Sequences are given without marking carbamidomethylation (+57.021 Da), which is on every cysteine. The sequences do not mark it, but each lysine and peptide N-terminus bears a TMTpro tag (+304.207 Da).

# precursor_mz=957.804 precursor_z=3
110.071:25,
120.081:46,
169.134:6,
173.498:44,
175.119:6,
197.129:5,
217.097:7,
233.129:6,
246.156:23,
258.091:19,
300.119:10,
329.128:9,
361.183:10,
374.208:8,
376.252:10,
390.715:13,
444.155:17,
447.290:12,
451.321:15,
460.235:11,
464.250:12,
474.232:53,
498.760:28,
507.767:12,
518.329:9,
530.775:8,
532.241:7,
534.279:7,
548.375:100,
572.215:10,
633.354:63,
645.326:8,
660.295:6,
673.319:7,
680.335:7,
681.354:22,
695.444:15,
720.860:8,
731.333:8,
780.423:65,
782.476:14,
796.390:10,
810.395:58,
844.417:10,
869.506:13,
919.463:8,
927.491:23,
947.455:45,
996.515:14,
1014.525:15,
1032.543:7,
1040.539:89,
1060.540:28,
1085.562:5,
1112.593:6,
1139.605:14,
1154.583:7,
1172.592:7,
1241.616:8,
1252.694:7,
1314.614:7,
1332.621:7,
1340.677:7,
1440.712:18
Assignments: 120.081 is imm(F), 169.134 is int(VP-28), 197.129 is int(VP), 258.091 is int(PC), 329.128 is int(PCA), 376.252 is b1, 444.155 is int(PCAD), 447.290 is b2, 451.321 is y1, 518.329 is b3, 548.375 is y2, 572.215 is int(PCADQ), 633.354 is b4, 695.444 is y3, 720.860 is y10(2+), 780.423 is b5, 782.476 is y4, 869.506 is y5, 927.491 is b6, 996.515 is b7-18, 1014.525 is b7, 1085.562 is b8, 1112.593 is y7, 1154.583 is b9-18, 1172.592 is b9, 1314.614 is b10-18, 1332.621 is b10, 1440.712 is y10
Candidate sequences:
* AAAN[Deamidated]FFSASCVPCADQSSFPK - confident
Mods: deamidation on N4
Molecular formula: C114[13C]14H193N27[15N]4O39S2
Explained intensity: 46%
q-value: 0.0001
Observed mass: 2870.390 Da

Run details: Sample source (organism): Mus musculus. Digestion enzyme: trypsin. Instrument used: Orbitrap Fusion. Fragmentation used: HCD.